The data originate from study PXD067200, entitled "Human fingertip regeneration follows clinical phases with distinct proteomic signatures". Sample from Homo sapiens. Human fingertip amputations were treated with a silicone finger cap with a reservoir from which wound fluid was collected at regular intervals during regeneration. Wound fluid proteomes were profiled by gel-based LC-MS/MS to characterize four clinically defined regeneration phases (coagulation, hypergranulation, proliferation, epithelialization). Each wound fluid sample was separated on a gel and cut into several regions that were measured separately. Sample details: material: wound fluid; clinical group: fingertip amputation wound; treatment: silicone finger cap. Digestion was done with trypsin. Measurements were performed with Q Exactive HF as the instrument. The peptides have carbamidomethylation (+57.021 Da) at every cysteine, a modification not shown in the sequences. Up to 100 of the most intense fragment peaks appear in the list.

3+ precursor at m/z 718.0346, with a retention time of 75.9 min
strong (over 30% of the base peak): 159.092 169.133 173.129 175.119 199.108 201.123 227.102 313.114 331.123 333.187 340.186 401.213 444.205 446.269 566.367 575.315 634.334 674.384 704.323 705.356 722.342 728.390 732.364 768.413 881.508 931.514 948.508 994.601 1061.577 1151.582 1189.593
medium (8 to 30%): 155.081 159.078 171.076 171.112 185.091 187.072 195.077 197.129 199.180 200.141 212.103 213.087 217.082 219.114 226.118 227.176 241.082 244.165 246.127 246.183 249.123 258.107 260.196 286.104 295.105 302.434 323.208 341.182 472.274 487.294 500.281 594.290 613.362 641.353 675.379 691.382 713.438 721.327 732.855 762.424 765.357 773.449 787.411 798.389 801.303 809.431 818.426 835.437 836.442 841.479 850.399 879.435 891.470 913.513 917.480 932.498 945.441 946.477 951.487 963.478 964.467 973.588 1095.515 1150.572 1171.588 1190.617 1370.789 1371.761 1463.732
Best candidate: unknown
Precursor neutral mass: 2151.082 Da